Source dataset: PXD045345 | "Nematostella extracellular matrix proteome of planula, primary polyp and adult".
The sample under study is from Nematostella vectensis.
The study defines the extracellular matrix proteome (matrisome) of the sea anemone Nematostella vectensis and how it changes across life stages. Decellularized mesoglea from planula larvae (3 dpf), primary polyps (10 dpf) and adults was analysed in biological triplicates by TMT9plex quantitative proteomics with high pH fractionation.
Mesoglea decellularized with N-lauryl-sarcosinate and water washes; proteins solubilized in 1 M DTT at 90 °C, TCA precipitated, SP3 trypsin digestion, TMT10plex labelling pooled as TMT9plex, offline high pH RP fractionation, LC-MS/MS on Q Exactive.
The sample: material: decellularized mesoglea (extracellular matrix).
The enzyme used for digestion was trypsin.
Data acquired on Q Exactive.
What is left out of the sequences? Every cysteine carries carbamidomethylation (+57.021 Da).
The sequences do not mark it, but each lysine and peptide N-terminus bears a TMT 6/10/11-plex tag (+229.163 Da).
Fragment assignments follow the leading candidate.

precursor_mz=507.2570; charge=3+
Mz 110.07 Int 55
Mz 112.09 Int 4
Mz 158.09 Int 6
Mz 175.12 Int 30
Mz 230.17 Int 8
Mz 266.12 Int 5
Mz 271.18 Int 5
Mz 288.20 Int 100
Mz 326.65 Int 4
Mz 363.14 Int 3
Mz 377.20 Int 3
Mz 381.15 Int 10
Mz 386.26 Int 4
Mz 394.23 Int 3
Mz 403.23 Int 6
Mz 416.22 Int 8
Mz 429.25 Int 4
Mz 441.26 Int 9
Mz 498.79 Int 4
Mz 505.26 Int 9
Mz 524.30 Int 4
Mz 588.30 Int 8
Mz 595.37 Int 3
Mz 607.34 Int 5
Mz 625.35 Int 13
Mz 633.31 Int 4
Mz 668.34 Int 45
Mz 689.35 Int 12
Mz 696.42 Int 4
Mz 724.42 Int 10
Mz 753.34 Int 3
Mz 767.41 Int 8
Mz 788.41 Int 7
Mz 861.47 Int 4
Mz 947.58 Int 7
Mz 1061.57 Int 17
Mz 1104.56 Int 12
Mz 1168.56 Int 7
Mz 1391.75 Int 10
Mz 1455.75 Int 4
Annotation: 110.07 (imm(H)); 112.09 (imm(R-NH3)); 158.09 (y1-NH3); 175.12 (y1); 230.17 (intact tag); 266.12 (int(HQ)); 271.18 (y2-NH3); 288.20 (y2); 377.20 (b1); 381.15 (int(HQD)); 403.23 (y3); 441.26 (b2-CH4SO); 505.26 (b2); 588.30 (b3-CH4SO); 668.34 (y5); 689.35 (b4-CH4SO); 753.34 (b4); 767.41 (y6); 788.41 (b5-CH4SO); 1168.56 (b8-CH4SO)
Candidate sequences: {"M(+15.99)QM(+15.99)TVHQDIR": "99%"}
Modified residues: oxidation on M1 and oxidation on M3; Calculated monoisotopic mass: 1518.7486 Da; Precursor mass error: +0.4 ppm; Bond coverage: 7 of 9; From protein: Uncharacterized protein (NEMVEDRAFT_v1g246962, A7SRM2); Location: 73-82; Species: Nematostella vectensis